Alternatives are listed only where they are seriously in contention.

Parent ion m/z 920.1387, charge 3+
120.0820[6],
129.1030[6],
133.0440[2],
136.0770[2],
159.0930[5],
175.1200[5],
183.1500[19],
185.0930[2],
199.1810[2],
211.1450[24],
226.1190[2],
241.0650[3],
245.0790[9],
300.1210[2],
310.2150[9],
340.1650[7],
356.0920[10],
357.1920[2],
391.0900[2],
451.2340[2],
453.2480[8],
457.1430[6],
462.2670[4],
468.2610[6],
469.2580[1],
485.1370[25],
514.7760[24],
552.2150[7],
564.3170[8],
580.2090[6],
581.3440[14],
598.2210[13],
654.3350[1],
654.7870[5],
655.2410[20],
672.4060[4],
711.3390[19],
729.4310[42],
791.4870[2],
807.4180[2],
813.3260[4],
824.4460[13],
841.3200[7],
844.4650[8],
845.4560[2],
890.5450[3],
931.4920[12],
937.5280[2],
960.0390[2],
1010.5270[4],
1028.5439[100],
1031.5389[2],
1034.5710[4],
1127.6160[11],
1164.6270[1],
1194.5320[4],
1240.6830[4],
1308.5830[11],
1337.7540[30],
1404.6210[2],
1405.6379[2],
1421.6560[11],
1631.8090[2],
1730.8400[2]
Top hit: C[+39.9949]PDELGWKPQNLPIVPSDGPISTVR (medium)
Matched peaks:
159.09 → imm. W
175.12 → y1
183.15 → LP-CO internal
185.09 → PS internal
211.15 → LP internal
226.12 → PQ internal
241.07 → b2
245.08 → DE internal
300.12 → PSD internal
310.22 → PIV internal
340.17 → PQN internal
356.09 → b3
357.19 → LGW internal
453.25 → PQNL internal
457.14 → a4
462.27 → y4
468.26 → KPQN internal
469.26 → GWKP internal
485.14 → b4
514.78 → y10 2+
564.32 → y11 2+
580.21 → b5-H2O
598.22 → b5
654.79 → b11 2+
655.24 → b6
672.41 → y6
711.34 → b12 2+
729.43 → y7
813.33 → a7
841.32 → b7
844.47 → y8
931.49 → y9
1010.53 → y10-H2O
1028.54 → y10
1127.62 → y11
1194.53 → b10
1240.68 → y12
1308.58 → b11
1337.75 → y13
1404.62 → b12-NH3
1421.66 → b12
1631.81 → b14
1730.84 → b15

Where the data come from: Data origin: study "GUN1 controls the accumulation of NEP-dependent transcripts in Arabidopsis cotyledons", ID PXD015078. The sample is from Arabidopsis thaliana. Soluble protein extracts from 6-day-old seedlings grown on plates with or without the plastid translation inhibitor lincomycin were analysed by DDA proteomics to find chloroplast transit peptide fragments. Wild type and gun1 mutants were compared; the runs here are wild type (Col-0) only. Experimental condition: strain: Col-0; genotype: wild type; material: seedlings (cotyledons); treatment: lincomycin; time: 6 days after sowing; extract: soluble protein fraction. Digestion protease: trypsin. Analysis was carried out on Q Exactive.